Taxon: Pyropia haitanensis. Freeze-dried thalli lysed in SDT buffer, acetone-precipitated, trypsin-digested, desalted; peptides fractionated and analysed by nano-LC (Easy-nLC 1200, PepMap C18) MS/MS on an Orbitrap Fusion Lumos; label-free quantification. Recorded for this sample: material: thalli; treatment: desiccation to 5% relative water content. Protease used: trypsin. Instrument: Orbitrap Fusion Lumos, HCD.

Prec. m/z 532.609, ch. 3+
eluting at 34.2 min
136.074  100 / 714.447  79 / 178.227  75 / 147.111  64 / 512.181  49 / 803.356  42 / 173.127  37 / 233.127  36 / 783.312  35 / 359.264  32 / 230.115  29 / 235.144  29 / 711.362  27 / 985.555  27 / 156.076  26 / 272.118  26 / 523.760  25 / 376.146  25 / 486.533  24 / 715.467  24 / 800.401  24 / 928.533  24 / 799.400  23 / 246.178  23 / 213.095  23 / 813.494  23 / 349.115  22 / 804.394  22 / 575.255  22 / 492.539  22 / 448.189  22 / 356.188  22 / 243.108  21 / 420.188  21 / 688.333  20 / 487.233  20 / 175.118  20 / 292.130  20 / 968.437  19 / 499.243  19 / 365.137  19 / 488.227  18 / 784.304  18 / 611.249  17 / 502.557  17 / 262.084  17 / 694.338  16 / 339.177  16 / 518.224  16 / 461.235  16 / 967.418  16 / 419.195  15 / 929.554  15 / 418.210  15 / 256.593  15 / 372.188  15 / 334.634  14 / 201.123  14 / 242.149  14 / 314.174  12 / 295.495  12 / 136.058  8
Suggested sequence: YSGGM(ox)VGDVNQILVK 0.99
Formula: C69H114N18O23S; Calculated monoisotopic mass: 1594.8025 Da; Share of listed intensity explained: 34%; Bonds covered: 9 of 14; Protein: Uncharacterized protein (I4F81_012594, A0ACC3CJY5); Precursor neutral mass: 1594.805 Da; Order not fixed by the main ion series: Y1-G4, N10-I12
Peaks accounted for:
| m/z | ion |
|---|---|
| 147.111 | y1 |
| 246.178 | y2 |
| 359.264 | y3 |
| 714.447 | y6 |
| 928.533 | y8 |
| 985.555 | y9 |
| 365.137 | b4 |
| 512.181 | b5 |
| 611.249 | b6 |
| 783.312 | b8 |
| 262.084 | internal GGM(ox) |
| 349.115 | internal SGGM(ox) |
| 356.188 | internal NQI |
| 136.074 | Imm-Y |